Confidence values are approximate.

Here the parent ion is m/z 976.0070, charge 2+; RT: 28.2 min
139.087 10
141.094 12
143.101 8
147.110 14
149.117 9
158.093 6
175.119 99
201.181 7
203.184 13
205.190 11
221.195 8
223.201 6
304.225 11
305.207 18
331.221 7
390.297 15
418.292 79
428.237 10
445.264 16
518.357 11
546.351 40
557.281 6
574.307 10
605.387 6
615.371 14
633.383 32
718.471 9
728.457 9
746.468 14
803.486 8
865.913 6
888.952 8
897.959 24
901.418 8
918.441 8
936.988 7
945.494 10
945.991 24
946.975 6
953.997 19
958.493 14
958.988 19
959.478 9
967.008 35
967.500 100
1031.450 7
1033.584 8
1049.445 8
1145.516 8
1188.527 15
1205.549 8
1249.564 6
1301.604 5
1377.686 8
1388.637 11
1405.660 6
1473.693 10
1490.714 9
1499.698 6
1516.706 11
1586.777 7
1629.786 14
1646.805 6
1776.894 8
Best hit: (itraq8)-LQSIGTENTEENRR (99%)
Modifications: an iTRAQ 8-plex tag on the N-terminus
Elemental formula: C72[13C]7H135N26[15N]O30
Calculated mass: 1950.0073 Da
Cleavages seen: 10 of 13
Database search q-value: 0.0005
Observed mass: 1949.999 Da
Annotated peaks: 175.119 (y1), 331.221 (y2), 445.264 (y3), 574.307 (y4), 918.441 (y7), 1205.549 (y10), 1405.660 (y12), 418.292 (b1), 546.351 (b2), 633.383 (b3), 746.468 (b4), 803.486 (b5), 1033.584 (b7), 1776.894 (b13), 888.952 (b13 2+), 158.093 (y1-NH3), 428.237 (y3-NH3), 557.281 (y4-NH3), 901.418 (y7-NH3), 1188.527 (y10-NH3), 1301.604 (y11-NH3), 1388.637 (y12-NH3), 1516.706 (y13-NH3), 615.371 (b3-H2O), 728.457 (b4-H2O), 390.297 (a1), 518.357 (a2), 605.387 (a3), 718.471 (a4), 967.008 (p-H2O 2+), 967.500 (p-NH3 2+)

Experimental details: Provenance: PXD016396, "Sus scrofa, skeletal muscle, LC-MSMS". Source species: Sus scrofa domesticus. Protein digestion was performed with trypsin. Instrument and fragmentation method: Orbitrap Fusion, HCD.